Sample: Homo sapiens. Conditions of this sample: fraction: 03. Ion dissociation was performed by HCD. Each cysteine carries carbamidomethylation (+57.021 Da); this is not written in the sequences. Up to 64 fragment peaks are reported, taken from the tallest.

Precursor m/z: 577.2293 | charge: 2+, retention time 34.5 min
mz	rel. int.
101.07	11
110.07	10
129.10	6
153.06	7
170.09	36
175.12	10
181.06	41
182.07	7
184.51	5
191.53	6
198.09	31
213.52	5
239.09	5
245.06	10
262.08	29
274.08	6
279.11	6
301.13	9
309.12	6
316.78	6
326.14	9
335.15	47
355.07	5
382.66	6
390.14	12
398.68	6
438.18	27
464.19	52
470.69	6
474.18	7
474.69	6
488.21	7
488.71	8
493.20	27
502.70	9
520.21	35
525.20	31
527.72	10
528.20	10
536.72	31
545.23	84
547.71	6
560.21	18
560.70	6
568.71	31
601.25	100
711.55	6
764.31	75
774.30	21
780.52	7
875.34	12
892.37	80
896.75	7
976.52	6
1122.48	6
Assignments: 101.07 is Q immonium | 110.07 is H immonium | 175.12 is y1 | 262.08 is b2 | 301.13 is y4^2+ | 335.15 is y2 | 382.66 is y5^2+ | 390.14 is b3 | 438.18 is y6-17^2+ | 464.19 is y3 | 568.71 is parent-17^2+ | 601.25 is y4 | 764.31 is y5 | 875.34 is y6-17 | 892.37 is y6
Peptide: TCQYHQ(deam)CR (confidence 99%)
Molecular formula: C45H68N16O16S2
Precursor mass error: -0.0 ppm
Intensity explained: 48%
Order not shown by the fragments: T1-C2